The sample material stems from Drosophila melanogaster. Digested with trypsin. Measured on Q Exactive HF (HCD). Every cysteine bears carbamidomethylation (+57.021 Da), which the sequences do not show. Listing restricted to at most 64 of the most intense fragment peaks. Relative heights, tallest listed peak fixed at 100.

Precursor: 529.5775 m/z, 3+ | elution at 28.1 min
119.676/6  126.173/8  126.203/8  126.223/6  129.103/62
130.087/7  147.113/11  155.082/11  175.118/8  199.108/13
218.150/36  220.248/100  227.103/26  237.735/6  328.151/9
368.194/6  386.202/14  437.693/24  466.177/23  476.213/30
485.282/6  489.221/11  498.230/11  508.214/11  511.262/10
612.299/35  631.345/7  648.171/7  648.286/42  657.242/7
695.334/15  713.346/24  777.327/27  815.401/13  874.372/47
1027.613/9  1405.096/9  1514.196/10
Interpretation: KAGEPETPEGEEDAK
Confidence: 0.99
Mass error: -0.1 ppm; Share of listed intensity explained: 56%; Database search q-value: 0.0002; Order not shown by the fragments: K1-E4, P5-E6, G10-D13
Identified fragments: y1-H2O 129.103, y1-NH3 130.087, y1 147.113, TP internal 199.108, y2 218.150, EP internal 227.103, PET internal 328.151, b4-H2O 368.194, b4 386.202, y8^2+ 437.693, b6 612.299, y6 648.286, b7-H2O 695.334, b7 713.346, y7 777.327, y8 874.372